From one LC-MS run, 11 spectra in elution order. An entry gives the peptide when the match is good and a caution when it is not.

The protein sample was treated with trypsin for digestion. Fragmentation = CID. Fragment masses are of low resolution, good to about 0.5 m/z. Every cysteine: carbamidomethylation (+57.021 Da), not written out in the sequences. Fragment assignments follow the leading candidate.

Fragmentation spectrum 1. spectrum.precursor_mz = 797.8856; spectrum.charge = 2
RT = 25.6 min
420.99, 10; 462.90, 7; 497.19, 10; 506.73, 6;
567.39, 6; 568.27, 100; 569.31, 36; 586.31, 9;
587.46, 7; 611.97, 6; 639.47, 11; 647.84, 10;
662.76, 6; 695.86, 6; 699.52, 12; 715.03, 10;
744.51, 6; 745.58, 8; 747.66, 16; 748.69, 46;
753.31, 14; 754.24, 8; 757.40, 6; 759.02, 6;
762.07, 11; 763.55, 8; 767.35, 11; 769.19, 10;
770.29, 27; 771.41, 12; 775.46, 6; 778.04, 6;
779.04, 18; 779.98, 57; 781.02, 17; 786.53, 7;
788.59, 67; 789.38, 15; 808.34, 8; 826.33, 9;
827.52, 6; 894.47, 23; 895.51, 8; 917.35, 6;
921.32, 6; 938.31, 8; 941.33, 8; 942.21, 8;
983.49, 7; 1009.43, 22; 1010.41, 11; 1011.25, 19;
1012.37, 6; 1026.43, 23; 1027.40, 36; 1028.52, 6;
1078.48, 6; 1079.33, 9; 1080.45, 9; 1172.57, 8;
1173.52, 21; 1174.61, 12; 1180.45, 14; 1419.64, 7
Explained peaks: 568.27 [y5], 788.59 [p-H2O++], 569.31 [y5 M+1], 770.29 [b8-NH3], 1026.43 [b11], 894.47 [y9], 1009.43 [y10 or b11-NH3], 771.41 [b8-NH3 M+1], 639.47 [y6], 497.19 [b5-NH3], 1080.45 [y11], 938.31 [b10-NH3], 895.51 [y9 M+1], 1419.64 [b15]
Hits:
1. QQADAADSPAAPPQAR at M+1 (90%)
Calculated monoisotopic mass: 1592.7543 Da
Bonds covered: 5 of 15
Observed mass: 1593.757 Da (M+1 peak)

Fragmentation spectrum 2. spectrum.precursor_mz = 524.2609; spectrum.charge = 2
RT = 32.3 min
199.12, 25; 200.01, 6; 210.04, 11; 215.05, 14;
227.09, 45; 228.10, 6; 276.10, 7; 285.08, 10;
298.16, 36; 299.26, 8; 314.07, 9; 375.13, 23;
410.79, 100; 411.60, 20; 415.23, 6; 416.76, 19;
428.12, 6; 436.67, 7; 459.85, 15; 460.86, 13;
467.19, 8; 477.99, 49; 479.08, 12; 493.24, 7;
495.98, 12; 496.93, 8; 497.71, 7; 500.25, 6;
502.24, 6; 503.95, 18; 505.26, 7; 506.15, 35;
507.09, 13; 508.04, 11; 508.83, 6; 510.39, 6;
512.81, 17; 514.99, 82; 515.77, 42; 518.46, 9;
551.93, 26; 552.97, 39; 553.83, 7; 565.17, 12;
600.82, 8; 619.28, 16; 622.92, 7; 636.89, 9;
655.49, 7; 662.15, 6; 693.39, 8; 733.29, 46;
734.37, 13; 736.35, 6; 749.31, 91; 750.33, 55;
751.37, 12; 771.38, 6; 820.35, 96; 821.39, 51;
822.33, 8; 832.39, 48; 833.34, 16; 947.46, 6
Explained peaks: 514.99 [p-H2O++], 832.39 [y7], 733.29 [y6], 416.76 [y7++], 833.34 [y7 M+1], 619.28 [y5], 215.05 [b2], 734.37 [y6 M+1], 314.07 [b3], 276.10 [y2], 428.12 [b4], 947.46 [y8], 771.38 [b7]
Hits:
1. VDVNDDLTR at M+1 (99%)
Calculated monoisotopic mass: 1045.5040 Da
Bonds covered: 5 of 8
Observed mass: 1046.507 Da (M+1 peak)

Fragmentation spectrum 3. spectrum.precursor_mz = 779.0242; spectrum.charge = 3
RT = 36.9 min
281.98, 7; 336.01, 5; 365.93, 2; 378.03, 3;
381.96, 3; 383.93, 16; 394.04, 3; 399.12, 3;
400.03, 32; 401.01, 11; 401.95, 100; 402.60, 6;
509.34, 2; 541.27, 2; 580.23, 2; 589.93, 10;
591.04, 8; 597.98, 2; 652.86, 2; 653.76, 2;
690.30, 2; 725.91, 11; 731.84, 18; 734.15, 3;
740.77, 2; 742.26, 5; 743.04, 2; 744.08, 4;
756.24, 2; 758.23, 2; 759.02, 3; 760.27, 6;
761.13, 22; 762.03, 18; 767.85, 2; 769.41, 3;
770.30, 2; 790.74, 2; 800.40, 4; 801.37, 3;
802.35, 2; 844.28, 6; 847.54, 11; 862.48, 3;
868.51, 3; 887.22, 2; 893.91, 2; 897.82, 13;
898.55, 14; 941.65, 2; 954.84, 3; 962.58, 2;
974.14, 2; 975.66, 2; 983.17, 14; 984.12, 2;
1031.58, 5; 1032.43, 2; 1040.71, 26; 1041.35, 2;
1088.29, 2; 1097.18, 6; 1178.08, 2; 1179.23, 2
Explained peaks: 1040.71 [y20++], 731.84 [y21+++], 983.17 [y19++], 897.82 [y17++], 847.54 [y16++], 725.91 [y21-H2O+++], 1097.18 [y21++], 759.02 [b15++], 690.30 [y7]
Hits:
1. AAIDGLTNTEDN[Deamidated]DGKENGDASVK (40%)
2. AAIDGLTNTEDNDGKEN[Deamidated]GDASVK (30%)
3. AAIDGLTN[Deamidated]TEDNDGKENGDASVK (10%)
The doubt is over which residue is modified.
Observed mass: 2334.051 Da

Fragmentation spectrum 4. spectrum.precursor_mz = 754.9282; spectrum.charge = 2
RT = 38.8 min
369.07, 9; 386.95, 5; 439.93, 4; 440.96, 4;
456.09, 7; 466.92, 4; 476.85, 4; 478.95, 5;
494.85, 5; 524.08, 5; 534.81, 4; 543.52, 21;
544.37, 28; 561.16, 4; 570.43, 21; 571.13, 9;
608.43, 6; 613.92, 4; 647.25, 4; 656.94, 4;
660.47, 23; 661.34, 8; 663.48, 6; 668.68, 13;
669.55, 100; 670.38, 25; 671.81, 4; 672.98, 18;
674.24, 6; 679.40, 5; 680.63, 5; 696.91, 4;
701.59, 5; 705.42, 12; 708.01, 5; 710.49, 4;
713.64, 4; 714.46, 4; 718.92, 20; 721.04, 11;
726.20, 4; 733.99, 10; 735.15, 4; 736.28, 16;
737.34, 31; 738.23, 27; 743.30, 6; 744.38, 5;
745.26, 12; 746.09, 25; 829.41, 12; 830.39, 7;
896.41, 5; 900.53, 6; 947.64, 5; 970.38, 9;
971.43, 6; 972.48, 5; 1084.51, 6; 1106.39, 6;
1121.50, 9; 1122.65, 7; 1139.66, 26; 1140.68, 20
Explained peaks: 669.55 [y15++], 544.37 [y6-H2O], 1139.66 [y13], 660.47 [y15-H2O++], 570.43 [y13++], 1140.68 [y13 M+1], 829.41 [y9], 745.26 [p-H2O++], 1121.50 [y13-H2O], 369.07 [b4], 830.39 [y9 M+1], 900.53 [y10], 608.43 [b7], 679.40 [b8], 714.46 [y8-H2O]
Hits:
1. VAPTPAAAPVAAASSVK at M+1 (80%)
Observed mass: 1507.842 Da (M+1 peak)

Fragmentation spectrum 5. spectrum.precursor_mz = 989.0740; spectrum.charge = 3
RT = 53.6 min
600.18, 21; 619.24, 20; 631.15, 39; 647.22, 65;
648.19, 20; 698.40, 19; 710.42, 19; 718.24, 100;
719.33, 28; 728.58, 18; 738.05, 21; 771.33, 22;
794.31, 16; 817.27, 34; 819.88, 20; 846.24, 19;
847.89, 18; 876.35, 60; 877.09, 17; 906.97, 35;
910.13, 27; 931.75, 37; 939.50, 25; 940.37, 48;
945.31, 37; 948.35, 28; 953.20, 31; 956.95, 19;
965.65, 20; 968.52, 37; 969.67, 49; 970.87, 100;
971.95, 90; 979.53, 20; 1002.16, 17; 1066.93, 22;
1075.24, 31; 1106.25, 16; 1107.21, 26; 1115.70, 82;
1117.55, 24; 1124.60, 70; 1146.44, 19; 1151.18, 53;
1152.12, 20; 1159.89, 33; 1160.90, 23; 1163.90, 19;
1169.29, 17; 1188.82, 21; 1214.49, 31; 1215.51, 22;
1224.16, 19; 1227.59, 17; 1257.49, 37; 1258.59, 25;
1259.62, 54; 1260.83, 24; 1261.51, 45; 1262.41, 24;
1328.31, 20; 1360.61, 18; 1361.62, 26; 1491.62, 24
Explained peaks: 718.24 [y8], 1124.60 [b24++], 647.22 [y7], 876.35 [y21++], 940.37 [y22++], 1261.51 [y15], 945.31 [y11], 817.27 [y9], 1159.89 [b25++], 1214.49 [b11], 1075.24 [b23++], 953.20 [b20++], 719.33 [y8 M+1], 1491.62 [b14], 1117.55 [y13], 1262.41 [y15 M+1], 738.05 [y18++], 648.19 [y7 M+1], 1328.31 [b13], 847.89 [y20++], 1360.61 [y16], 794.31 [b16-H2O++]
Hits:
1. DFGSENTN[Deamidated]GYQGGYGGVGSGDGAVAGGGDGER (70%)
2. DFGSEN[Deamidated]TNGYQGGYGGVGSGDGAVAGGGDGER (20%)
The doubt is over which residue is modified.
Observed mass: 2964.200 Da

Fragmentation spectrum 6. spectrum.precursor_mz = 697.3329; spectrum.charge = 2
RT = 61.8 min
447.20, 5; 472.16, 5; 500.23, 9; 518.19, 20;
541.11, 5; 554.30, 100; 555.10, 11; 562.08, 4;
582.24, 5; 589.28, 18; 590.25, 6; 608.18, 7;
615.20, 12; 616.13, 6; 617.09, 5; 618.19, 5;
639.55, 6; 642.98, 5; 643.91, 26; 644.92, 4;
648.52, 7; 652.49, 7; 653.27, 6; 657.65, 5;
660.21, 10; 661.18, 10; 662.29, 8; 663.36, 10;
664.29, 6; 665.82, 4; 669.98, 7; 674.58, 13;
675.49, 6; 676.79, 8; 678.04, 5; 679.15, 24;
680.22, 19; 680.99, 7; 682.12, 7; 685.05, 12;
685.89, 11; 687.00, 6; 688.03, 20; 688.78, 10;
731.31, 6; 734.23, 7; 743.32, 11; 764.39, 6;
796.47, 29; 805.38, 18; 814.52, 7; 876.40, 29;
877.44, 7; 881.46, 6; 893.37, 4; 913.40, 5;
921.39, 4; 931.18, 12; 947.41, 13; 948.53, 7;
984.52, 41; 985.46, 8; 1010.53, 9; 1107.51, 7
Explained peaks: 876.40 [b9], 518.19 [y7], 589.28 [y8], 805.38 [b8], 947.41 [b10], 663.36 [b6], 660.21 [y9], 500.23 [y7-H2O], 877.44 [b9 M+1], 948.53 [b10 M+1], 734.23 [b7], 731.31 [y10], 590.25 [y8 M+1], 447.20 [y6]
Hits:
1. FTAEDVAAAAGGATAA (90%)
Calculated monoisotopic mass: 1392.6521 Da
Mass error: -0.6 ppm
Bonds covered: 5 of 15
Observed mass: 1392.651 Da

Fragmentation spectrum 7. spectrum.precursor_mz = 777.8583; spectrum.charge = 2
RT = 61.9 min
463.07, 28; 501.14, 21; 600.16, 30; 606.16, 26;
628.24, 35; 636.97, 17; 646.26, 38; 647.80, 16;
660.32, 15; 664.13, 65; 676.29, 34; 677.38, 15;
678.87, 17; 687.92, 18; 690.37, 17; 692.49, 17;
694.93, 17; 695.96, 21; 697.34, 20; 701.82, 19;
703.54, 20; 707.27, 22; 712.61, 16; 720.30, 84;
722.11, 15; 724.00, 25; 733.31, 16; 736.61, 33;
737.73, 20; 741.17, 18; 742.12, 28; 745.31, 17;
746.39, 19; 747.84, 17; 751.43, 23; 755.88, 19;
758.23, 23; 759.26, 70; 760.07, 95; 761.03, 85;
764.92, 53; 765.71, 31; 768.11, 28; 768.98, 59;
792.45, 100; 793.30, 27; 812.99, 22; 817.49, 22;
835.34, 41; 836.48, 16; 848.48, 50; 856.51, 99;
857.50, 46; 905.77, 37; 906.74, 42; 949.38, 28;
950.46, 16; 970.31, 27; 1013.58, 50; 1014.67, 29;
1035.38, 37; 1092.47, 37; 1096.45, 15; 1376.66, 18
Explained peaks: 720.30 [y7], 768.98 [p-H2O++], 848.48 [y9], 835.34 [b8], 1092.47 [b11], 949.38 [y10], 463.07 [y4], 606.16 [b5], 817.49 [b8-H2O], 707.27 [b6], 746.39 [b7-H2O], 1376.66 [b14], 950.46 [y10 M+1], 836.48 [b8 M+1], 1096.45 [y11]
Hits:
1. ITDEFTGAGSIGQVC (90%)
Calculated monoisotopic mass: 1553.7032 Da
Mass error: -0.7 ppm
Bonds covered: 6 of 14
Observed mass: 1553.702 Da

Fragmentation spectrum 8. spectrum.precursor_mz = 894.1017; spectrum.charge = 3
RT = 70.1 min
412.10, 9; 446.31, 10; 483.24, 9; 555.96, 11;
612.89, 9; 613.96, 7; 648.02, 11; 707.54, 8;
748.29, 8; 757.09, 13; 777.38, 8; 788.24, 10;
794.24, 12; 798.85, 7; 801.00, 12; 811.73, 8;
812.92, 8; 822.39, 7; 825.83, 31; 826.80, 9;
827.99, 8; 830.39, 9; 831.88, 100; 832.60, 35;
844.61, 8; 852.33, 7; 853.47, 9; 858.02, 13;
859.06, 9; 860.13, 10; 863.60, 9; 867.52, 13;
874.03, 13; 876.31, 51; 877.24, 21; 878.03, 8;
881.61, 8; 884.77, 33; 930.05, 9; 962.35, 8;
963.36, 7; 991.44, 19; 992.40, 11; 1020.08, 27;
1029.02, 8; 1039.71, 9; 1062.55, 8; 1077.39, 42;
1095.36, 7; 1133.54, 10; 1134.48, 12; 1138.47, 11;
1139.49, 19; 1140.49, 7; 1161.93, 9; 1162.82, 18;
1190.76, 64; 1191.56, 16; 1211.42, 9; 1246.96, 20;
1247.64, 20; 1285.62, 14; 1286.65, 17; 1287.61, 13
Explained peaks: 831.88 [y23+++], 1190.76 [y22++], 1077.39 [y19++], 1246.96 [y23++], 757.09 [y14++], 794.24 [y22+++ or b16-H2O++], 1138.47 [b22++], 1133.54 [y20++], 860.13 [b17-H2O++], 1161.93 [y21++], 830.39 [y15++], 962.35 [y17++], 707.54 [y13++]
Hits:
1. SVLGGLDNTYFVGNAPMAHMVTEQK at M+1 (90%)
Calculated monoisotopic mass: 2678.2833 Da
Bonds covered: 10 of 24
Observed mass: 2679.283 Da (M+1 peak)

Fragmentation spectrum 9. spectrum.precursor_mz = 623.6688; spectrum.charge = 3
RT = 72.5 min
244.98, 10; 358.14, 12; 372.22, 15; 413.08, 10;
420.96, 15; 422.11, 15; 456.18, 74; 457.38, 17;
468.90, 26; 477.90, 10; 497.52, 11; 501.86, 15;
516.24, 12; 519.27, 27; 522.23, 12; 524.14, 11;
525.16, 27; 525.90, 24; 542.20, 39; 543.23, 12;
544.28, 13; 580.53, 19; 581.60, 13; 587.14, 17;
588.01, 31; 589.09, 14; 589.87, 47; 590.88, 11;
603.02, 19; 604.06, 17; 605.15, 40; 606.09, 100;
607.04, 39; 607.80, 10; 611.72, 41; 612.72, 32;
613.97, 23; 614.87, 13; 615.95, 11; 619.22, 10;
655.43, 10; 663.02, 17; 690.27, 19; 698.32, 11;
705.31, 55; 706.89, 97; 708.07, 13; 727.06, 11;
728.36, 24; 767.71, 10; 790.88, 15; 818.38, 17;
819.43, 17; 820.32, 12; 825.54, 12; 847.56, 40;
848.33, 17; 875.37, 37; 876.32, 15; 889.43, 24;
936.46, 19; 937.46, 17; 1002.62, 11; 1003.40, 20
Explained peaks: 706.89 [b13++], 456.18 [y4], 589.87 [b11++], 847.56 [b16++], 525.16 [b10++], 468.90 [b9++], 936.46 [b9], 690.27 [y6], 457.38 [y4 M+1], 422.11 [b4-H2O], 522.23 [b5-NH3], 619.22 [y5]
Hits:
1. QPVDVVQGIIEAYPSPR at M+1 (90%)
Calculated monoisotopic mass: 1866.9840 Da
Bonds covered: 6 of 16
Observed mass: 1867.985 Da (M+1 peak)

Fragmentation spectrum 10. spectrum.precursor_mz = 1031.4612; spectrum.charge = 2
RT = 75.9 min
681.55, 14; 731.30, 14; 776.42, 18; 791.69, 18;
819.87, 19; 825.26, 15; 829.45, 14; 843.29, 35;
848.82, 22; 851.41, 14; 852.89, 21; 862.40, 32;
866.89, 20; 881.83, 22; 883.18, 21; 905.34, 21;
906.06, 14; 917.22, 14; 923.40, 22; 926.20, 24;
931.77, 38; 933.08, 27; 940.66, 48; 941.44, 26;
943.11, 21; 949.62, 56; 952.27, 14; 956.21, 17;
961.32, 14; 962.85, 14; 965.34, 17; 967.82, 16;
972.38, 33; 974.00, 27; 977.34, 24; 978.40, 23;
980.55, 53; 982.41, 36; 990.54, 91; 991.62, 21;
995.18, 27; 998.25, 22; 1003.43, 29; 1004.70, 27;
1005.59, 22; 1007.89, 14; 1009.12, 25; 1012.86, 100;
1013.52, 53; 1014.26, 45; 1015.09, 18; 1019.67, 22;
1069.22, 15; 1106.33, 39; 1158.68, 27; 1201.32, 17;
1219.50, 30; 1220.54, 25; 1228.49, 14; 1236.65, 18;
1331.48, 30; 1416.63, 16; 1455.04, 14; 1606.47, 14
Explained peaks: 1106.33 [y10], 843.29 [b8], 862.40 [y8], 1219.50 [y11], 1331.48 [b12], 1220.54 [y11 M+1], 977.34 [y9], 825.26 [b8-H2O], 731.30 [y7]
Hits:
1. SAGQLEQEIEDMGGHLNAY (99%)
Calculated monoisotopic mass: 2060.9109 Da
Mass error: -1.5 ppm
Bonds covered: 5 of 18
Observed mass: 2060.908 Da

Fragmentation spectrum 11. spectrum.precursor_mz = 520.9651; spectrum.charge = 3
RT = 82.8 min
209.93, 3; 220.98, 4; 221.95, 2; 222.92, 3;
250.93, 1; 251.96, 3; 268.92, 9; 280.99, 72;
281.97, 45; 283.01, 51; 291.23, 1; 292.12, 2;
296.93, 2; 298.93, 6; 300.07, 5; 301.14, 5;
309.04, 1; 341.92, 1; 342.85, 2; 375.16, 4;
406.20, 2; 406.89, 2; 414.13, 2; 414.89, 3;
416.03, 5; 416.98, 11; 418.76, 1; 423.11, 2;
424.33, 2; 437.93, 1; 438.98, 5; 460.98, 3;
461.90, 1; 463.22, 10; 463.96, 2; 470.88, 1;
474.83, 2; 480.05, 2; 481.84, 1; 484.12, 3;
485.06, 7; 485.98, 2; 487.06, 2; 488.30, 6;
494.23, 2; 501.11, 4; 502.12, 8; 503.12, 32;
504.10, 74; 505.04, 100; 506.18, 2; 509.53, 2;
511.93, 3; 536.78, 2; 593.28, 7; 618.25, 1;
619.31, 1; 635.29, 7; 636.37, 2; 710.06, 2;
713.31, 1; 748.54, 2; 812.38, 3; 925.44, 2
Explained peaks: 463.22 [b9++], 635.29 [y5], 488.30 [y4], 375.16 [y3], 812.38 [b8], 406.89 [b8++], 636.37 [y5 M+1], 748.54 [y6]
Hits:
1. AANTLLEVLFLNNK at M+1 (80%)
Observed mass: 1559.873 Da (M+1 peak)